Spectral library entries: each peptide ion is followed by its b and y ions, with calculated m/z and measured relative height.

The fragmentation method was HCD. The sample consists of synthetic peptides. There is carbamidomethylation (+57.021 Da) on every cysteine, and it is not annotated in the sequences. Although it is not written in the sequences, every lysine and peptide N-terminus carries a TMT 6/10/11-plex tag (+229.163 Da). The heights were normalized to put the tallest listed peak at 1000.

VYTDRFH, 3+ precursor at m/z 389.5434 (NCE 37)
    156.077;820 [y1]
    230.127;60 [y3++]
    303.145;160 [y2]
    329.239;1000 [b1]
    432.742;420 [b5++]
    459.246;120 [y3]
    492.302;360 [b2]
    574.273;190 [y4]
    593.350;80 [b3]
    675.321;210 [y5]
    708.377;210 [b4]
    838.384;130 [y6]

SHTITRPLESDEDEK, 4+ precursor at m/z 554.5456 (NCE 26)
    227.634;60 [b2++]
    253.163;40 [y2++]
    278.158;150 [b3++]
    310.676;130 [y3++]
    317.202;10 [b1]
    334.700;70 [b4++]
    375.198;40 [y4++]
    376.276;1000 [y1]
    422.245;50 [b9+++]
    432.711;20 [y5++]
    451.256;60 [b10+++]
    454.261;150 [b2]
    463.274;70 [b6++]
    476.227;10 [y6++]
    489.598;440 [b11+++]
    505.318;690 [y2]
    532.612;400 [b12+++]
    554.291;40 [y12+++]
    555.309;690 [b3]
    568.343;60 [b8++]
    570.955;630 [b13+++]
    613.969;80 [b14+++]
    620.345;720 [y3]
    632.864;320 [b9++]
    668.393;20 [b4]
    676.380;230 [b10++]
    723.867;10 [y10++]
    733.894;970 [b11++]
    749.388;120 [y4]
    774.391;200 [y11++]
    798.415;510 [b12++]
    830.933;90 [y12++]
    855.928;510 [b13++]
    864.415;20 [y5]
    881.457;40 [y13++]
    951.447;20 [y6]

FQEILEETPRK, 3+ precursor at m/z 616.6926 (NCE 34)
    315.218;143 [y3++]
    365.742;964 [y4++]
    376.276;179 [y1]
    377.239;214 [b1]
    430.264;1000 [y5++]
    494.785;36 [y6++]
    505.297;107 [b2]
    551.327;71 [y7++]
    607.869;357 [y8++]
    629.430;71 [y3]
    634.340;500 [b3]
    672.390;143 [y9++]
    730.477;36 [y4]
    736.420;464 [y10++]
    747.424;500 [b4]
    860.508;286 [b5]
    988.562;36 [y6]
    989.551;322 [b6]
    1101.646;36 [y7]
    1118.593;179 [b7]

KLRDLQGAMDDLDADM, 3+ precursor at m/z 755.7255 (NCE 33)
    150.058;220 [y1]
    265.085;310 [y2]
    336.122;20 [y3]
    428.810;10 [b3++]
    486.324;150 [b4++]
    542.866;20 [b5++]
    587.428;30 [b1]
    606.895;70 [b6++]
    635.406;50 [b7++]
    670.924;160 [b8++]
    736.445;120 [b9++]
    793.958;280 [b10++]
    851.472;1000 [b11++]
    908.014;130 [b12++]
    965.527;740 [b13++]
    971.640;30 [b4]
    1001.046;110 [b14++]
    1058.559;210 [b15++]

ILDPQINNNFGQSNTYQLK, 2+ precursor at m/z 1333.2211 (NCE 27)
    343.254;70 [b1]
    376.276;120 [y1]
    456.338;70 [b2]
    489.360;60 [y2]
    571.365;1000 [b3]
    617.418;50 [y3]
    780.482;40 [y4]
    796.477;60 [b5]
    881.529;40 [y5]
    909.561;80 [b6]
    995.572;20 [y6]
    1023.604;30 [b7]
    1048.042;70 [y16++]
    1082.604;30 [y7]
    1137.646;40 [b8]
    1162.098;40 [y18++]
    1267.684;60 [y9]
    1414.753;20 [y10]